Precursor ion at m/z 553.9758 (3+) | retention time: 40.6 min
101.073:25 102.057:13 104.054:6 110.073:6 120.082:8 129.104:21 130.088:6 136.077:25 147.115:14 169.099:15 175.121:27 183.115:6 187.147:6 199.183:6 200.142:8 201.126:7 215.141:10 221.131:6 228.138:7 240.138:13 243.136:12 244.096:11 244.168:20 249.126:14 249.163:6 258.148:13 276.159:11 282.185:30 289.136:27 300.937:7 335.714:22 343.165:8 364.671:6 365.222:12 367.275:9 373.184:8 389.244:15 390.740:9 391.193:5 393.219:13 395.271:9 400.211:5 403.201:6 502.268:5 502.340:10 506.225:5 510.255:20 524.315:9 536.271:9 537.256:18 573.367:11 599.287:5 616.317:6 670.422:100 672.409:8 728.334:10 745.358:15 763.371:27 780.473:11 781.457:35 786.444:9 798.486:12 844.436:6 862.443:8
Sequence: EKYVNEVQPALIEK
Est. probability: 99%
Mods: none; Calculated mass: 1658.8879 Da; From protein: Large ribosomal subunit protein uL5 (rplE, A0AB35G0G1); Protein's organism: Leuconostoc gelidum; Measured neutral mass: 1658.906 Da; Order taken from the database: E1-K2, Y3-E6, A10-L11
Peak assignments:
mz,ion
101.073,immonium Q
102.057,a1
129.104,y1-H2O
130.088,y1-NH3
136.077,immonium Y
147.115,y1
169.099,internal PA
200.142,internal VQ-CO
215.141,internal IE-CO
228.138,internal VQ
240.138,b2-H2O
243.136,internal IE
244.096,internal NE
258.148,b2
276.159,y2
282.185,internal PAL
335.714,y6 2+
343.165,internal VNE
373.184,b6-H2O 2+
389.244,y3
390.740,y7-H2O 2+
393.219,a3
395.271,internal PALI
403.201,b3-H2O
502.268,b4-H2O
524.315,internal PALIE
573.367,y5
616.317,b5-H2O
670.422,y6
745.358,b6-H2O
763.371,b6
780.473,y7-H2O
781.457,y7-NH3
798.486,y7
844.436,b7-H2O
862.443,b7

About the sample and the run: Recorded for this sample: material: bacterial cells; medium: meat simulation medium; time: exponential growth phase. The digestion used trypsin. The spectra come from Q Exactive HF-X, and fragmentation was by HCD.